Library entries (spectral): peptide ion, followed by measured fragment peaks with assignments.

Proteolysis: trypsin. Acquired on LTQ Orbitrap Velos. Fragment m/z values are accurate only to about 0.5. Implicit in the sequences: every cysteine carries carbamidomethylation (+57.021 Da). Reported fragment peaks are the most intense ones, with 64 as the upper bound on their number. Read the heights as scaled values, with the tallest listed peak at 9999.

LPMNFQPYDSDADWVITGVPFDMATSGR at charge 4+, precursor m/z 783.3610
420.15;2292[y4] 482.29;2981 491.36;9999[y5] 492.16;1459 540.55;1194 560.35;1972 569.37;2236[y11 2+] 617.20;1048 619.63;1405 620.36;1355
622.20;971[y6] 651.86;1142 667.46;3469 672.38;1184 676.44;6840[y13 2+] 677.41;2289 678.55;1044 690.43;1546 717.61;2069 725.95;3589[y14 2+]
727.04;1017 731.34;5361[b6] 732.31;1931[b6 iso1] 733.40;1493 737.36;1704[y7] 738.38;1233 747.41;1155 748.44;1379 749.40;1693 762.17;1345
764.28;1644 765.34;2549 766.26;2181 767.52;1276 771.37;1481 773.60;988 803.43;1104 838.25;1075 840.65;2558 841.44;2937
842.48;954 876.53;1575[y16 2+] 881.44;1195[b15-H2O 2+] 890.53;8959[b15 2+] 891.39;2817 903.39;1071 904.78;1393 946.76;2802[b16 2+] 947.55;3923 952.48;1050
963.39;1594[y9-H2O or a8] 964.29;1053 981.38;8490[y9] 982.41;4758[y9 iso1] 983.37;1604 997.59;8402[b17 2+] 998.49;2306 1013.74;1042 1017.07;4450[b18-H2O 2+] 1017.91;1566
1070.58;1009[y20 2+] 1075.60;3991[b19 2+] 1076.54;1656 1494.41;1200[b13]
Estimated probability: 99%